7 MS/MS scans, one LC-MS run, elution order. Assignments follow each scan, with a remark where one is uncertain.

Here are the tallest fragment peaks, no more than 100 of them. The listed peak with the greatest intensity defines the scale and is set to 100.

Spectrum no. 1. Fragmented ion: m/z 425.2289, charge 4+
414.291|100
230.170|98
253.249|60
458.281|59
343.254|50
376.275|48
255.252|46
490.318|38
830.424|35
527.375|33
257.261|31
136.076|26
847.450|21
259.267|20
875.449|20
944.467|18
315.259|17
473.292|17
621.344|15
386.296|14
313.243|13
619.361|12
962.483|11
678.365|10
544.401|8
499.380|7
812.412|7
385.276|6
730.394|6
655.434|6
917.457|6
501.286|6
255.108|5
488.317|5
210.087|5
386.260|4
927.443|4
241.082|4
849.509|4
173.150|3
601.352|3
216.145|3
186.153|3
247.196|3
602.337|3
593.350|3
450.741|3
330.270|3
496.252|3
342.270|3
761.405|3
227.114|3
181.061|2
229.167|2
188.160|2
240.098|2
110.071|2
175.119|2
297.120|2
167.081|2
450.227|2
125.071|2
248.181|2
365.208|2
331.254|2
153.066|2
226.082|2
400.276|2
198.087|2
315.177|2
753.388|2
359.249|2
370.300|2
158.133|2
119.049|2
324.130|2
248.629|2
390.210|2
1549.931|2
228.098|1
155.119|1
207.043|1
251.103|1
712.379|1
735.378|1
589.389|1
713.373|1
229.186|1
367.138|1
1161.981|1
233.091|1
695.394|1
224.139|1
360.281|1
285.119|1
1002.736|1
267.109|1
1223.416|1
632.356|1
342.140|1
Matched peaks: y1 (376.275) | y2 (490.318) | y3 (589.389) | b1 (343.254) | b2 (458.281) | b3 (621.344) | b4 (678.365) | b7 (962.483) | y1-NH3 (359.249) | y2-NH3 (473.292) | b5-H2O (761.405) | b6-H2O (875.449) | b7-H2O (944.467) | a1 (315.259) | a3 (593.350) | internal TNS(-18.01)-H2O (267.109) | internal TNS(-18.01) (285.119) | internal GTNS(-18.01) (342.140) | immonium Y (136.076) | intact tag (230.170)
Candidates: {"(+229.16)-IDYGTNS(-18.01)M(+15.99)VNK(+229.16)": 0.55, "(+229.16)-IDYGT(-18.01)NSM(+15.99)VNK(+229.16)": 0.30}
The fragments leave the site open.

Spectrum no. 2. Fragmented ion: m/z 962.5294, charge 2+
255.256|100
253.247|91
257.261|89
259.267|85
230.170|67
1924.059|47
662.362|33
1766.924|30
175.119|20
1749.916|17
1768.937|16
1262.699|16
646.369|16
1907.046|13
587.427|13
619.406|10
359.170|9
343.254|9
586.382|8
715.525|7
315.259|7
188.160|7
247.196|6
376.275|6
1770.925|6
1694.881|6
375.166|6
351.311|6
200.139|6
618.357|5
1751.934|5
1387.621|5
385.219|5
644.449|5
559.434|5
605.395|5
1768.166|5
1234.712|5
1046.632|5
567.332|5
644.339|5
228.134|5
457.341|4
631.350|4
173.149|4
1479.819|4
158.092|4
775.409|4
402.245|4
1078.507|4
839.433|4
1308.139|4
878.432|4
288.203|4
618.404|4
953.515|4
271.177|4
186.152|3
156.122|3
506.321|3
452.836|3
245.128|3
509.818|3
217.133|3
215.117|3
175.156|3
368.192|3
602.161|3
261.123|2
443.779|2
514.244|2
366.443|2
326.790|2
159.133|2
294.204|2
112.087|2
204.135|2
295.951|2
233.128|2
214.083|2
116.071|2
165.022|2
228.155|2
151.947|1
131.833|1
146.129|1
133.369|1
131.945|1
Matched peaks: y1 (175.119) | y2 (288.203) | y3 (402.245) | y5 (662.362) | y7 (878.432) | b1 (587.427) | b2 (644.449) | b6 (1046.632) | b7++ (567.332) | b8 (1262.699) | y1-NH3 (158.092) | y2-NH3 (271.177) | y3-NH3 (385.219) | a1 (559.434) | a3 (715.525) | p-H2O++ (953.515) | p (1924.059) | immonium R-NH3 (112.087) | intact tag (230.170)
Candidates: {"(+229.16)-K(+229.16)GVSSESEP(+15.99)FNLR": 0.75}

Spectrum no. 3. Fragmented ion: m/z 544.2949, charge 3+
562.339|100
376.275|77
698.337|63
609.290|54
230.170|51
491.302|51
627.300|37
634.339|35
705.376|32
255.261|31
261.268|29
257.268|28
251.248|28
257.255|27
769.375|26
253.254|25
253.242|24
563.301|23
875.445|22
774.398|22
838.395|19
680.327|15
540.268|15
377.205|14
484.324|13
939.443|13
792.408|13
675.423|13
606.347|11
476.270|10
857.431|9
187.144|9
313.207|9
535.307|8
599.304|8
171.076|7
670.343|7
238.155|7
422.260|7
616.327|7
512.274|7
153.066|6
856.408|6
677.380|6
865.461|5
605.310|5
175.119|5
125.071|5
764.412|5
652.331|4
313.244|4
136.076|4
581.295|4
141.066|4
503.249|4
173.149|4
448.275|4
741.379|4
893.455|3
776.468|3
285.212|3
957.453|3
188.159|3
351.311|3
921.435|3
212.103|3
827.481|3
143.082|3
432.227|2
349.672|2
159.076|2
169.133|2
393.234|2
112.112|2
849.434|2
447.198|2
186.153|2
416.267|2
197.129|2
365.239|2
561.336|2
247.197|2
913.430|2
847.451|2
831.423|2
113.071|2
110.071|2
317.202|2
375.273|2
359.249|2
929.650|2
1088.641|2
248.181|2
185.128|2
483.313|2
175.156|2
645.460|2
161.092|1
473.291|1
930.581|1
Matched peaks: -
Candidates: no reliable match

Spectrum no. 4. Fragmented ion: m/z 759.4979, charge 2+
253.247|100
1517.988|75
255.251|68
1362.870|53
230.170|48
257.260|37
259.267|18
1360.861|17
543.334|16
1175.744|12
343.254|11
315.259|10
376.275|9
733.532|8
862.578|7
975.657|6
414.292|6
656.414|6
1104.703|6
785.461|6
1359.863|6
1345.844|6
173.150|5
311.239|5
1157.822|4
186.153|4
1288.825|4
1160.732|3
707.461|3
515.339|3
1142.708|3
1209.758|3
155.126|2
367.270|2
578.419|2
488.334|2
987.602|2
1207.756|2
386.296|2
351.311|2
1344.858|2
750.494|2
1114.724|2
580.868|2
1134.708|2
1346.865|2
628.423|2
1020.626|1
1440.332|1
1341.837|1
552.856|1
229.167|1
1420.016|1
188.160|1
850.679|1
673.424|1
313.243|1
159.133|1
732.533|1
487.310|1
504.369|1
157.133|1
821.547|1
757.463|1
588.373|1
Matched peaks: y1 (376.275) | y2 (733.532) | y3 (862.578) | y4 (975.657) | y4++ (488.334) | y5 (1104.703) | y5++ (552.856) | y6 (1175.744) | y6++ (588.373) | b1 (343.254) | b2 (414.292) | b3 (543.334) | b4 (656.414) | b5 (785.461) | a1 (315.259) | a2 (386.296) | a3 (515.339) | a4 (628.423) | a5 (757.463) | p-H2O++ (750.494) | p (1517.988) | intact tag (230.170)
Candidates: {"(+229.16)-LAEIEK(+229.16)K(+229.16)": 0.85}

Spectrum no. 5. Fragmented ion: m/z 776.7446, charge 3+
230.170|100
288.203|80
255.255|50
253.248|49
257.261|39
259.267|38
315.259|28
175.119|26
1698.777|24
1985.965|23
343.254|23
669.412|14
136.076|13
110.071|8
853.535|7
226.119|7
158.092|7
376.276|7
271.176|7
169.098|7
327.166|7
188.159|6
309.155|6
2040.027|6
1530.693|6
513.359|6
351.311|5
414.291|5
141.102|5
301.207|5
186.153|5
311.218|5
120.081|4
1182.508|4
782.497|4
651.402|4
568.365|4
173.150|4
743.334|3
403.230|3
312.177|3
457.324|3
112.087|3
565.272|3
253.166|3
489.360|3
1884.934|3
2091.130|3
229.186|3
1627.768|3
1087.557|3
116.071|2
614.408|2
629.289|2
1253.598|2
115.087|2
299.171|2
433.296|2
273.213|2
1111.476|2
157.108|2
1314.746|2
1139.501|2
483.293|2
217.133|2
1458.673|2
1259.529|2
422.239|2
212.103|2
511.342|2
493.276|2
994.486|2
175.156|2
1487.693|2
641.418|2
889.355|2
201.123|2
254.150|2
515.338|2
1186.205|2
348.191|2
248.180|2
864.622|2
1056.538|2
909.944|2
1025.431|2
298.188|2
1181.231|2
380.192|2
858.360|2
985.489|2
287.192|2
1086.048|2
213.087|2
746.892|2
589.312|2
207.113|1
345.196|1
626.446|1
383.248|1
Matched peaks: y1 (175.119) | y2 (288.203) | y3 (403.230) | y6 (743.334) | y7 (858.360) | y18 (1985.965) | b1 (343.254) | b3 (511.342) | b4 (568.365) | b5 (669.412) | b6 (782.497) | b7 (853.535) | y1-H2O (157.108) | y1-NH3 (158.092) | y2-NH3 (271.176) | y5-NH3 (629.289) | y9-NH3 (1111.476) | y10-NH3 (1182.508) | y12-NH3 (1458.673) | b5-H2O (651.402) | a1 (315.259) | a5 (641.418) | internal PAG (226.119) | internal LAN (299.171) | internal PAGT (327.166) | internal IAY (348.191) | immonium R-NH3 (112.087) | immonium Y (136.076) | intact tag (230.170)
Candidates: {"(+229.16)-LPAGTIAYLANRDD(-18.01)NEDLR": 0.65, "(+229.16)-LPAGTIAYLANRD(-18.01)DNEDLR": 0.20}
The fragments leave the site open.

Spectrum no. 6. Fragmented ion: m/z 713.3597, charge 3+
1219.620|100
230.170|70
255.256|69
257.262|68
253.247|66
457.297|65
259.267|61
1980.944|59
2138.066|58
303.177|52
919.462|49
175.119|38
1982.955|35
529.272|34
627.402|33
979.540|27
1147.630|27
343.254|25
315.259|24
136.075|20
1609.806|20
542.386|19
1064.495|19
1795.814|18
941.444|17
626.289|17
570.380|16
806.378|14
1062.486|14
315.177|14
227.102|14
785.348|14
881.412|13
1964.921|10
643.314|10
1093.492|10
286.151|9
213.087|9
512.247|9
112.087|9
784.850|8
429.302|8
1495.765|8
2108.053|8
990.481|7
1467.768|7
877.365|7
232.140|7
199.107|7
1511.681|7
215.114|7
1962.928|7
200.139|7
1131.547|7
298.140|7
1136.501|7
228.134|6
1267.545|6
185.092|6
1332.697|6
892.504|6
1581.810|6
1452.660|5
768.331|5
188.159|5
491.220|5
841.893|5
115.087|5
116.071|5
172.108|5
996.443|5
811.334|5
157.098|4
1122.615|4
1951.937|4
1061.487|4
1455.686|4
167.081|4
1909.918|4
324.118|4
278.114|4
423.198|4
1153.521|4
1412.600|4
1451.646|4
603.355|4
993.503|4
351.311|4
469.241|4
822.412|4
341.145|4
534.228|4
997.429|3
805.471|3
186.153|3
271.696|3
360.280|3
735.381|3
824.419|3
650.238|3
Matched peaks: y1 (175.119) | y2 (232.140) | y3 (303.177) | y5 (529.272) | y6 (643.314) | y7 (806.378) | y8 (919.462) | y10 (1153.521) | y14 (1511.681) | y15++ (784.850) | y17 (1795.814) | b1 (343.254) | b2 (457.297) | b3 (570.380) | b4 (627.402) | b10 (1219.620) | b11 (1332.697) | b12 (1495.765) | b13 (1609.806) | y2-NH3 (215.114) | y3-NH3 (286.151) | y5-NH3 (512.247) | y6-NH3 (626.289) | y10-NH3 (1136.501) | a1 (315.259) | a2 (429.302) | a3 (542.386) | a12 (1467.768) | a13 (1581.810) | p (2138.066) | internal PS-CO (157.098) | internal PS-H2O (167.081) | internal PS (185.092) | internal PE-CO (199.107) | internal NI-CO (200.139) | internal PE (227.102) | internal NI (228.134) | internal YN (278.114) | internal PEA (298.140) | internal NPE (341.145) | immonium R-NH3 (112.087) | immonium Y (136.075) | intact tag (230.170) | y15++ isotope (785.348)
Candidates: {"(+229.16)-LNIGPSSSPDIYNPEAGR with a sodium ion in place of a proton (+21.982 Da) (unlocalised)": 0.90}

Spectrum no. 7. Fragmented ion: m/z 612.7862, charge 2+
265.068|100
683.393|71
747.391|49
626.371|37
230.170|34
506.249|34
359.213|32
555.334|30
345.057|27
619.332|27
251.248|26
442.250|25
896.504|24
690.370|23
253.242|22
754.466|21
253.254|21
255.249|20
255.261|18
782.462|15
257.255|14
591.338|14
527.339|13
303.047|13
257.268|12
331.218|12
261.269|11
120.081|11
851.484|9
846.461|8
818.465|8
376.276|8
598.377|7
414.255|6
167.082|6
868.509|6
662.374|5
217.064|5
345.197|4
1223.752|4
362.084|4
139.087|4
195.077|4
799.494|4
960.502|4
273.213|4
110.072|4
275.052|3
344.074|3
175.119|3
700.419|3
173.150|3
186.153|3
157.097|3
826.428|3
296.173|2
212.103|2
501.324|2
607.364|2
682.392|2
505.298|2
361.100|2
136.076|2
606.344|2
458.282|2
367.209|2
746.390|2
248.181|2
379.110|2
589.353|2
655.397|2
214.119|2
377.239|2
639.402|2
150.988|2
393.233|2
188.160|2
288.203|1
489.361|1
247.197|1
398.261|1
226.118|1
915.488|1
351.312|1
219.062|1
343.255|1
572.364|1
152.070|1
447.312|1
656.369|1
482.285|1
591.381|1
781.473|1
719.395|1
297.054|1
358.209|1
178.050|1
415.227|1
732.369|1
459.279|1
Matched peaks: y2 (265.068) | y3 (379.110) | b1 (359.213) | b2 (506.249) | b3 (619.332) | b4 (690.370) | b5 (747.391) | b6 (846.461) | b7 (960.502) | y3-H2O (361.100) | y3-NH3 (362.084) | b2-CH4SO (442.250) | b3-CH4SO (555.334) | b4-CH4SO (626.371) | b5-CH4SO (683.393) | b6-CH4SO (782.462) | b7-CH4SO (896.504) | a1 (331.218) | a3 (591.338) | a4 (662.374) | a5 (719.395) | a6 (818.465) | intact tag (230.170)
Candidates: {"[+229.1629]-EM[+15.9949]LAGVNPC[+45.9877]": 0.75}

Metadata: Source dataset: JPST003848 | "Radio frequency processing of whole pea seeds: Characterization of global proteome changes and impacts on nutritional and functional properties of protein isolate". Organism of origin: Lathyrus oleraceus subsp. oleraceus. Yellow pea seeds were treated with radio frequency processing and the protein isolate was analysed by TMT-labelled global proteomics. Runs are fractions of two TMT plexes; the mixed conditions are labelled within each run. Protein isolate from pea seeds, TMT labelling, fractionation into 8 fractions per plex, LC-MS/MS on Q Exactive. Experimental condition: material: seed protein isolate. The protease used was trypsin. Instrument = Q Exactive.